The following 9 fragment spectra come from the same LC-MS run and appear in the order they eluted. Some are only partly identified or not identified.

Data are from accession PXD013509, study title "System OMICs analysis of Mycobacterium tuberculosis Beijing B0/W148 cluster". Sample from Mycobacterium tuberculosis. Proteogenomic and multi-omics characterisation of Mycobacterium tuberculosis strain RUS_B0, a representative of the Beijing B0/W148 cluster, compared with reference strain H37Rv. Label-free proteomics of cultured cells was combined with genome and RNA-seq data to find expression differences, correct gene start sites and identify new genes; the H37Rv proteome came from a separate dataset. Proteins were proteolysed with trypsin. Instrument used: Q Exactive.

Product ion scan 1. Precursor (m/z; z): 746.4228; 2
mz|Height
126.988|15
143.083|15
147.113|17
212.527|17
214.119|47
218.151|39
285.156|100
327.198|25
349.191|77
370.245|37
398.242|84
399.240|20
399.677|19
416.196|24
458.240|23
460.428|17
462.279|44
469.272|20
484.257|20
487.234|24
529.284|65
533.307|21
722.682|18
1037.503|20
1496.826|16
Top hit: MAAAIASTTSRLVAK via the M+1 peak - 40% / another sequence or form - 60%
What each peak is: 147.113: y1 | 218.151: y2 | 458.240: b5 | 529.284: b6

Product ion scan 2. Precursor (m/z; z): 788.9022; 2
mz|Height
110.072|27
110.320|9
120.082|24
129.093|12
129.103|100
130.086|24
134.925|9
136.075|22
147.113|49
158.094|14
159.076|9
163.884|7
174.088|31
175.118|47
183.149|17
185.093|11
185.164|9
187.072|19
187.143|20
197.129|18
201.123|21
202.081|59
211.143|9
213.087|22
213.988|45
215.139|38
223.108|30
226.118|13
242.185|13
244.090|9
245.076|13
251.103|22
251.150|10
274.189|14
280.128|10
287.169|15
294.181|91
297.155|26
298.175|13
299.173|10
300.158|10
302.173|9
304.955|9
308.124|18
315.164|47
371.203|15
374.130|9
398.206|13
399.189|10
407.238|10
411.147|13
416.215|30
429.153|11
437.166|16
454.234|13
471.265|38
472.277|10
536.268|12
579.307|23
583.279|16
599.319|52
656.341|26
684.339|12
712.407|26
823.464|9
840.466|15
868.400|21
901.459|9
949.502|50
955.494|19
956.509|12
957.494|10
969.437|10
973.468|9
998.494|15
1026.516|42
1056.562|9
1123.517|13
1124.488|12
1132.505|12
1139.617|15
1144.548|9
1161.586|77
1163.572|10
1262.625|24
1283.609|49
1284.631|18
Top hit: NSLTPDVRN[+0.9840]GIDFK - 99%
What each peak is: 120.082: immonium F | 129.103: y1-H2O | 130.086: y1-NH3 | 147.113: y1 | 174.088: a2 | 202.081: b2 | 287.169: a3 | 294.181: y2 | 297.155: b3-H2O | 315.164: b3 | 371.203: int DVR | 398.206: b4-H2O | 399.189: b4-NH3 | 416.215: b4 | 579.307: y5 | 583.279: int PDVRN[+0.9840] | 949.502: y8 | 998.494: b9 | 1144.548: y10-NH3 | 1161.586: y10 | 1262.625: y11 | 1283.609: b12

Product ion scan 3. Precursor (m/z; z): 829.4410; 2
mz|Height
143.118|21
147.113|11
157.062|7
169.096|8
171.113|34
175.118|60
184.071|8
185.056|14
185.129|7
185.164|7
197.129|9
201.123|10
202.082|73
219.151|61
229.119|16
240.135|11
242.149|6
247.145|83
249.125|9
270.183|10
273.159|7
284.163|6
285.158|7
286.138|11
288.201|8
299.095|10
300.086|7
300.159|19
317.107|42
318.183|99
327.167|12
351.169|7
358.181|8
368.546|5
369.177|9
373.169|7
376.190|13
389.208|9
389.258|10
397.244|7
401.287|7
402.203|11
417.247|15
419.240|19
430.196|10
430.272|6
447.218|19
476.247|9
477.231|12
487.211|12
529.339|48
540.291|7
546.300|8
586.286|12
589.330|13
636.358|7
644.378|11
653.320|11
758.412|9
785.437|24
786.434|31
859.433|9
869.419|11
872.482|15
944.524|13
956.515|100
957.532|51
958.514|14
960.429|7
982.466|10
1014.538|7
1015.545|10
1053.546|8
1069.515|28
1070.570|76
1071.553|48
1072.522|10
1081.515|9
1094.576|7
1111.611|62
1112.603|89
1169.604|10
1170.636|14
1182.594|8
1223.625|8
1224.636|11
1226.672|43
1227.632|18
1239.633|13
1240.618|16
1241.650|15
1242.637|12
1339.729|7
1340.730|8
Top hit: no confident match

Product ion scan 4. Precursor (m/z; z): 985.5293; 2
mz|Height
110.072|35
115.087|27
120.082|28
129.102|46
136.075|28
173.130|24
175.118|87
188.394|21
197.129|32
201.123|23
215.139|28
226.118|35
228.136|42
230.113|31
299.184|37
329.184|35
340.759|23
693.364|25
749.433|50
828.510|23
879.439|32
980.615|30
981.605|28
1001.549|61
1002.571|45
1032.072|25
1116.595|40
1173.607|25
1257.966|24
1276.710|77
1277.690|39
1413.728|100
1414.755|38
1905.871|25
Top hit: VQSAAVHGELLDYLAGLGR via the M+1 peak - 75% / another sequence or form - 25%
What each peak is: 110.072: immonium H | 136.075: immonium Y | 175.118: y1 | 228.136: b2 | 230.113: int SAA | 329.184: int SAAV | 693.364: b7 | 749.433: y7 | 879.439: b9 | 1276.710: y12 | 1413.728: y13

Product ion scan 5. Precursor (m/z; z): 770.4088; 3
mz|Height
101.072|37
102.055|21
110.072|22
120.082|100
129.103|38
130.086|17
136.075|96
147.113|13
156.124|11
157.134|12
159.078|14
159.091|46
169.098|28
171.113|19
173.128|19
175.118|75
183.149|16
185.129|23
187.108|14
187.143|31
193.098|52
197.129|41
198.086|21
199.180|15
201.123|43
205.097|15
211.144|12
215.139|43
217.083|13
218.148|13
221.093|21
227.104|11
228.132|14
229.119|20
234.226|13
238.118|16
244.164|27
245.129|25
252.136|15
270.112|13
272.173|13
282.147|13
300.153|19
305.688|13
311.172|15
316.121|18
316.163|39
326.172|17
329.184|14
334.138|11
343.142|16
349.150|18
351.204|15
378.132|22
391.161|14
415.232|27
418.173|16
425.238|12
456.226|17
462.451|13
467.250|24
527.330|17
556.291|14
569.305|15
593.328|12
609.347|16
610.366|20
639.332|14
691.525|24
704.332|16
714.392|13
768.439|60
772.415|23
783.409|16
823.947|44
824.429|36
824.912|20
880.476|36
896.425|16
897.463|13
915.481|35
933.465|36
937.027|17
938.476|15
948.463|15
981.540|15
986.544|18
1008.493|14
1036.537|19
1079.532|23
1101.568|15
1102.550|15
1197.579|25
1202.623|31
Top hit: GYQSLLPFAVIADPDRVQYR via the M+1 peak - 90%
What each peak is: 101.072: immonium Q | 120.082: immonium F | 136.075: immonium Y | 175.118: y1 | 193.098: a2 | 221.093: b2 | 311.172: int QSL-H2O | 329.184: int QSL | 349.150: b3 | 415.232: int PFAV | 418.173: b4-H2O | 467.250: y7++ | 823.947: y14++ | 880.476: y15++ | 915.481: y7-H2O | 937.027: y16++

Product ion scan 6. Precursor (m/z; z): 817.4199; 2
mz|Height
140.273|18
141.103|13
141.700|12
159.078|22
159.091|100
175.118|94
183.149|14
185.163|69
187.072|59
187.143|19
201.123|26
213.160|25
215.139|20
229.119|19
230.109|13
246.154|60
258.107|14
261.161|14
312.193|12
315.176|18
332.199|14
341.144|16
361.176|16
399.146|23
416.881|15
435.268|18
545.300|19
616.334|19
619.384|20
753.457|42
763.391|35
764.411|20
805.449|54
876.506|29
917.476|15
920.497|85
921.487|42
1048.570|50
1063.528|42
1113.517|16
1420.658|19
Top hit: LVEDGN[+0.9840]QLFAALDAR via the M+1 peak - 70% / LVEDGNQ[+0.9840]LFAALDAR via the M+1 peak - 20% / another sequence or form - 10%
What each peak is (first sequence): 175.118: y1 | 185.163: a2 | 213.160: b2 | 246.154: y2 | 361.176: y3 | 545.300: y5 | 616.334: y6 | 763.391: y7 | 1420.658: y13

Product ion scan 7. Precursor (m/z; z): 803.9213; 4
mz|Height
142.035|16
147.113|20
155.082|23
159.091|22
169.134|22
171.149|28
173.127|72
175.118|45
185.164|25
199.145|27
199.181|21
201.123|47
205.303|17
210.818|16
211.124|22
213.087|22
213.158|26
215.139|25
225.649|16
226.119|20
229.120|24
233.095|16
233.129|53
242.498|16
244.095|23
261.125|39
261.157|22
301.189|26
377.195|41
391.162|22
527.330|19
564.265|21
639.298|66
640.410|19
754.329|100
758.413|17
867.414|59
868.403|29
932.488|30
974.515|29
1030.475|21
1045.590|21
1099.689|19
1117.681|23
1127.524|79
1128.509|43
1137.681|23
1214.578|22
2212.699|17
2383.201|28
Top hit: VVLALQHDKLPPSINFAGPSPYIDFDAMR via the M+1 peak - 90%
What each peak is: 171.149: a2 | 175.118: y1 | 199.145: b2 | 226.119: int AGP | 377.195: y3 | 564.265: y9++ | 639.298: y5 | 754.329: y6 | 867.414: y7 | 1030.475: y8 | 1099.689: b10-H2O | 1117.681: b10 | 1127.524: y9 | 1214.578: y10

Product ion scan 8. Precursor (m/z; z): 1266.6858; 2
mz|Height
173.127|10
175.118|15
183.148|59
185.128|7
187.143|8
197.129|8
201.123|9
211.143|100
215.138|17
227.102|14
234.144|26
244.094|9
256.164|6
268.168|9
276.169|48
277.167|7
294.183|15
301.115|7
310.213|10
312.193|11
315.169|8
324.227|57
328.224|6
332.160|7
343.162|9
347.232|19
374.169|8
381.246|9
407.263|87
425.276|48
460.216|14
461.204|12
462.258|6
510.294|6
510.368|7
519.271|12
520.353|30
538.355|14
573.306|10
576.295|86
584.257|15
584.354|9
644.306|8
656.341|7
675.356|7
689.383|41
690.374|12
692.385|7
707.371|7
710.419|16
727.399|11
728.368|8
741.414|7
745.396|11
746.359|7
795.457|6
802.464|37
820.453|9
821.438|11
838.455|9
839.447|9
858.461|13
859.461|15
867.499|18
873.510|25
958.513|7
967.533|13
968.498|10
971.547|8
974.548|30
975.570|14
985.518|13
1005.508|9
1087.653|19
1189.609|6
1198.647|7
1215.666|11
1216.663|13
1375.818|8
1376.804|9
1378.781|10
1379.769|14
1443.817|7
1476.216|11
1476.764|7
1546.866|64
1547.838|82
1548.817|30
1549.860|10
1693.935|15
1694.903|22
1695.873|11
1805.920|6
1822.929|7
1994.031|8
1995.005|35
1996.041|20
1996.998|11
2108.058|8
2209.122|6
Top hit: PLLTIGDQFPAYQ[+0.9840]LTALIGGDLSK - 98%
What each peak is: 173.127: int LS-CO | 183.148: a2 | 185.128: int AL | 187.143: int LT-CO | 197.129: int LT-H2O | 201.123: int LS | 211.143: b2 | 215.138: int LT | 234.144: y2 | 244.094: int DQ | 301.115: int GDQ | 310.213: int LLT-H2O | 324.227: b3 | 328.224: int LLT | 332.160: int PAY | 343.162: int IGGD | 347.232: y3 | 407.263: b4-H2O | 425.276: b4 | 461.204: int PAYQ[+0.9840] | 462.258: y4 | 519.271: y5 | 520.353: b5-H2O | 538.355: b5 | 576.295: y6 | 689.383: y7 | 690.374: y13++ | 692.385: b7-H2O | 710.419: b7 | 802.464: y8 | 820.453: b8-H2O | 821.438: b8-NH3 | 838.455: b8 | 839.447: y16-NH3++ | 873.510: y9 | 967.533: b9-H2O | 968.498: b9-NH3 | 974.548: y10 | 985.518: b9 | 1087.653: y11 | 1198.647: y12-H2O | 1216.663: y12 | 1379.769: y13 | 1547.838: y15 | 1694.903: y16 | 1805.920: y17-NH3 | 1822.929: y17 | 1995.005: y19 | 1996.041: b19-H2O | 2108.058: y20 | 2209.122: y21

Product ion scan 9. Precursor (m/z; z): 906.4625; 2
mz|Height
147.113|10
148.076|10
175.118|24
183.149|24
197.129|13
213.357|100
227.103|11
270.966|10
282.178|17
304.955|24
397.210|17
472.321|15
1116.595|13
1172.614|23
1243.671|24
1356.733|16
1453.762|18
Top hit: DDQPLADTANQ[+0.9840]VALAIR - 45% / DDQPLADTAN[+0.9840]QVALAIR - 40% / another sequence or form - 15%
The fragments leave the site open.
What each peak is (first sequence): 175.118: y1 | 282.178: int PLA | 472.321: y4 | 1172.614: y11 | 1243.671: y12 | 1356.733: y13